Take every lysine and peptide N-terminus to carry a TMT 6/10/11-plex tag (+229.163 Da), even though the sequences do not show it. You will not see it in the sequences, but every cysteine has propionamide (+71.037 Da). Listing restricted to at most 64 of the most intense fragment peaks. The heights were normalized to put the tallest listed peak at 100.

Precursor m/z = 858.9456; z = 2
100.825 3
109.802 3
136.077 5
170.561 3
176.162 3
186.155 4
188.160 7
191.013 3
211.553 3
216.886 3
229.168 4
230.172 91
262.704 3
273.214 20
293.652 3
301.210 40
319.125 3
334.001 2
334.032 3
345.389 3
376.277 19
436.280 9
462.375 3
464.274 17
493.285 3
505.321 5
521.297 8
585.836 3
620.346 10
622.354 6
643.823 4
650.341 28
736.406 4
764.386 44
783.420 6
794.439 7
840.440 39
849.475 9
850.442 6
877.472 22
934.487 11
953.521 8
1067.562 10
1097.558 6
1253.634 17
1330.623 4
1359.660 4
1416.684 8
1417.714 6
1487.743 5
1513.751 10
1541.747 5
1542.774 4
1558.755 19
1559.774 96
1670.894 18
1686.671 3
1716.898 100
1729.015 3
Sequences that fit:
- AYGENIGYS[+27.9949]EK	probable, 90%
Modified residues: formylation on S9; Molecular formula: C71[13C]8H119N15[15N]2O25; Theoretical neutral mass: 1715.8772 Da; Precursor error: -0.3 ppm; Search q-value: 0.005; Source protein: Sodium/potassium-transporting ATPase subunit beta-1 (Atp1b1, P14094); Organism: Mus musculus; Order not fixed by the main ion series: none
Ion assignments: 1716.90 -> prec, 230.17 -> tag ion, 764.39 -> b5, 301.21 -> b1, 840.44 -> y5, 650.34 -> b4, 877.47 -> b6, 273.21 -> a1, 376.28 -> y1, 464.27 -> b2, 1253.63 -> y9, 934.49 -> b7, 1067.56 -> y7, 620.35 -> y3, 849.48 -> a6, 436.28 -> a2, 521.30 -> b3, 1416.68 -> y10, 953.52 -> y6, 850.44 -> prec-17(2+), 1097.56 -> b8, 783.42 -> y4, 505.32 -> y2, 136.08 -> imm(Y)

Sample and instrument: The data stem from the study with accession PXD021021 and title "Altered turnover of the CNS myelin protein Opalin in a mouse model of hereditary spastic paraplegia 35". Source species: Mus musculus. The sample: material: brain myelin; mixed conditions: wild type and FA2H knockout at 6, 13 and 17 months. The enzyme used for digestion was trypsin. Note that the instrument was LTQ Orbitrap Velos. The peak lists were processed by MaxQuant, which moves fragments of known charge to their 1+ m/z.